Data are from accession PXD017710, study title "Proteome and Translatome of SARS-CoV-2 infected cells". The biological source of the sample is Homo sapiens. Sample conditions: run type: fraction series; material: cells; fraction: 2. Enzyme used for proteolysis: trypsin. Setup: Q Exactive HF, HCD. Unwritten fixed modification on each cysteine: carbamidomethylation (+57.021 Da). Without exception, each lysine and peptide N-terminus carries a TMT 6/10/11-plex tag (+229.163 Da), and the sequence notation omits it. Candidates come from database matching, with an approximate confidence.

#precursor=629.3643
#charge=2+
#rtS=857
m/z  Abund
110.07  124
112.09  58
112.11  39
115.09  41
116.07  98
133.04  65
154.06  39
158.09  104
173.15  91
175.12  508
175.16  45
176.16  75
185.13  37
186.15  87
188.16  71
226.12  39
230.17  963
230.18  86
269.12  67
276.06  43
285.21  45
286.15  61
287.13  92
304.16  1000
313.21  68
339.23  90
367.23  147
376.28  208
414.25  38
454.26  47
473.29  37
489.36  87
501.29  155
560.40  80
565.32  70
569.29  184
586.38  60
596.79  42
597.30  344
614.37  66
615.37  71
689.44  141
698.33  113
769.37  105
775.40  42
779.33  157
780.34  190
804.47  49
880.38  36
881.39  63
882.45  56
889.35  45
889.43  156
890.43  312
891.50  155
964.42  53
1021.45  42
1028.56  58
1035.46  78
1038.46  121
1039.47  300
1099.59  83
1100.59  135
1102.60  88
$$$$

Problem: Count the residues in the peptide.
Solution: Its length is 7 residues.

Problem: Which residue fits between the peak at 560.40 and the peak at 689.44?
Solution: A gap of 129.04 fits glutamate (E), residue mass 129.04.

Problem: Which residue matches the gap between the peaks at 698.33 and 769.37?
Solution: Subtraction gives 71.04, which matches the residue mass of alanine (A) (71.04).

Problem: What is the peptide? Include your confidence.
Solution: HSDEALK
Confidence: 0.99

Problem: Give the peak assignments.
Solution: y1 +K (376.28) | y2 +L (489.36) | y3 +A (560.40) | y4 +E (689.44) | y5 +D (804.47) | y6 +S (891.50) | b1 +H (367.23) | b2 +S (454.26) | b3 +D (569.29) | b4 +E (698.33) | b5 +A (769.37) | b6 +L (882.45) | a1 (339.23) | H immonium (110.07) | whole tag (230.17)

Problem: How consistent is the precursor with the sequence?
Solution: We calculate m/z 629.3638, so the error is +0.8 ppm.

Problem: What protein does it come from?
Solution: Tetraspanin-31 (TSPAN31, Q12999), residues 167 to 173.

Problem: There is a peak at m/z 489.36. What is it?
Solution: m/z: 489.36 | Ion: y2 | Description: the last 2 residues (LK), charge 1+

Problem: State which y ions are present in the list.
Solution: y1, y2, y3, y4, y5 and y6.